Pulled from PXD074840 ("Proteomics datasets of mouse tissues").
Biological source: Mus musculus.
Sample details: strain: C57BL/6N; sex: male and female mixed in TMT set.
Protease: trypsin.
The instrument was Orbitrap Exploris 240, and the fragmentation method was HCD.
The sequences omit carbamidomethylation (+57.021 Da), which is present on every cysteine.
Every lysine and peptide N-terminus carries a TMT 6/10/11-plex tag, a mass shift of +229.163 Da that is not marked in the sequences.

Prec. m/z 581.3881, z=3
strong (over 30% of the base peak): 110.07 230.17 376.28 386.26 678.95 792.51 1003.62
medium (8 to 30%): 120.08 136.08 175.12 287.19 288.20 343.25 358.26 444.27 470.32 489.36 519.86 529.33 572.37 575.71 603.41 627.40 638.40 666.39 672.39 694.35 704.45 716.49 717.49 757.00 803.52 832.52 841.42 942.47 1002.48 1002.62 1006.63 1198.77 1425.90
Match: GVPVKVTNIK
P(correct): 99%
Modified residues: only the fixed ones; Chemical formula: C72[13C]12H147N16[15N]3O19; Precursor mass error: -0.5 ppm; Bonds covered: 7 of 9; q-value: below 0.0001; Protein's organism: Mus musculus; Observed mass: 1741.142 Da; Residues the ladder does not order: P3-K5
Labelled peaks: 376.28 y1 +K | 489.36 y2 +I | 603.41 y3 +N | 704.45 y4 +T | 803.52 y5 +V | 678.95 y8++ +PVK | 287.19 b1 +G | 386.26 b2 +V | 470.32 b5++ +PVK | 519.86 b6++ +V | 627.40 b8++ +TN | 358.26 a2 | 575.71 precursor-NH3+++ | 230.17 tag ion